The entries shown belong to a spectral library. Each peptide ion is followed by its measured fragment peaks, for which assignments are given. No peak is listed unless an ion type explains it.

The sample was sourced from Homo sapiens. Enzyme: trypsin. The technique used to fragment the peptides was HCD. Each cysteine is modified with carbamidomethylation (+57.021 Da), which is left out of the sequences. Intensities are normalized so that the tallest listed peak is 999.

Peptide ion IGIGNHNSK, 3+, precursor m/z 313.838
74.061	11	y1^2
84.082	193	imm K-NH3
86.097	999	imm L/I
87.056	31	imm N
110.072	93	imm H
129.103	160	y1-H2O
130.087	72	y1-NH3
143.118	420	a2
147.113	98	y1
171.113	62	b2
228.135	11	internal GIG
234.146	19	y2
252.110	19	internal NH
300.151	11	y5^2
309.131	19	internal GNH
320.148	20	y6-NH3^2
328.659	61	y6^2
348.189	39	y3
385.201	23	y7^2
413.713	28	y8^2
423.175	22	internal GNHN
485.247	24	y4
639.284	39	y6-NH3
656.311	105	y6
Assignment confidence: 99%